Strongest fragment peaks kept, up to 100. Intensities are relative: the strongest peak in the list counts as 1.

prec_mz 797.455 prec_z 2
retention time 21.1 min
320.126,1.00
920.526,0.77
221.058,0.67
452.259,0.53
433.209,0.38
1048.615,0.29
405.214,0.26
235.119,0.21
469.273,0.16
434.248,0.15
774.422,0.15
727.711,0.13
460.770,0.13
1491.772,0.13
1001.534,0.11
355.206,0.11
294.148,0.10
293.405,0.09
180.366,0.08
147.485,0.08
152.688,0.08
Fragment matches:
| m/z | ion |
|---|---|
| 355.206 | y3+ |
| 452.259 | y4+ |
| 920.526 | y9+ |
| 460.770 | y9++ |
| 1048.615 | y10+ |
| 221.058 | b2+ |
| 320.126 | b3+ |
| 433.209 | b4+ |
| 434.248 | y4-H2O+ |
| 405.214 | a4+ |
| 235.119 | internal PH |
| 469.273 | internal PGSVK |
Candidate sequences:
* GM(diox)VIIKPGSVKPHAK 90%
Protein match: Elongation factor Tu (tuf, A5FIJ9); Organism: Flavobacterium johnsoniae; Residues the ladder does not order: G1-M2, P7-K11, H13-K15

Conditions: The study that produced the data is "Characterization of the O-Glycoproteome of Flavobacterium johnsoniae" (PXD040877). The biological material was derived from Flavobacterium johnsoniae UW101. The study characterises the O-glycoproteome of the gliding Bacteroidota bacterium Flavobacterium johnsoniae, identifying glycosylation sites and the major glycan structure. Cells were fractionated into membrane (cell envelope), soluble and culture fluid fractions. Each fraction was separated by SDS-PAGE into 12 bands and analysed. Cells fractionated into membrane, soluble and culture fluid; SDS-PAGE, 12 gel bands excised, in-gel trypsin digestion; label-free LC-MS/MS on Orbitrap Fusion Lumos. Conditions of this sample: strain: UW101; material: soluble fraction; extract: SDS-PAGE gel bands, trypsin digest. The digesting enzyme was trypsin. What were the spectra measured on? Orbitrap Fusion Lumos.